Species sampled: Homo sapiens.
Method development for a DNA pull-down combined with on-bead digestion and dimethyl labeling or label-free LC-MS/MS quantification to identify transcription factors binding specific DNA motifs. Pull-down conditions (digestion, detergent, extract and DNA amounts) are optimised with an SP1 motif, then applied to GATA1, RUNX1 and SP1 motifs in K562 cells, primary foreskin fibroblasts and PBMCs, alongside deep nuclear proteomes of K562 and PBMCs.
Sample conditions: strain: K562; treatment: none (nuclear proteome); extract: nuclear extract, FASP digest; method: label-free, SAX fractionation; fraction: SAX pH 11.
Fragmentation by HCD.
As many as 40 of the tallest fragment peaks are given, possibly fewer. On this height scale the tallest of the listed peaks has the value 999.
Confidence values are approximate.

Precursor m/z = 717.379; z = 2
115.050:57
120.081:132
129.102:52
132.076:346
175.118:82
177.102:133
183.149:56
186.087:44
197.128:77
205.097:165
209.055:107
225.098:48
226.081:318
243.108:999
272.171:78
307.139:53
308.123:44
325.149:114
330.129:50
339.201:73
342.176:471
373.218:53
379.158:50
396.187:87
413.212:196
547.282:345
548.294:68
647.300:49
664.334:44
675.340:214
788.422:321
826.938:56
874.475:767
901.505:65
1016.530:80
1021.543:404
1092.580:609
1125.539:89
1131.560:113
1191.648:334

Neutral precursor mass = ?
Neutral mass: 1432.743 Da; formula: (m/z − 1.00728) × 2.

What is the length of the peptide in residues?
12 residues.

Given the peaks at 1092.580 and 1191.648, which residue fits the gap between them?
A gap of 99.068 fits valine (V), residue mass 99.068.

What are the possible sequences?
NQVAFPLQYTPR, almost certain

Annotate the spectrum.
Imm-F = 120.08 | y1 = 175.12 | b2-H2O = 225.10 | b2-NH3 = 226.08 | b2 = 243.11 | y2 = 272.17 | b3-NH3 = 325.15 | int PLQ = 339.20 | b3 = 342.18 | y3 = 373.22 | b4-NH3 = 396.19 | b4 = 413.21 | y5 = 664.33 | y7 = 874.48 | y8 = 1021.54 | y9 = 1092.58 | y10 = 1191.65

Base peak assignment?
The ion b2 gives the peak at m/z 243.108; it corresponds to the first 2 residues (NQ), charge 1+.

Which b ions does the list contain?
b2, b3 and b4.

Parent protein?
Splicing factor 3B subunit 3 (SF3B3, Q15393), residues 775 to 786.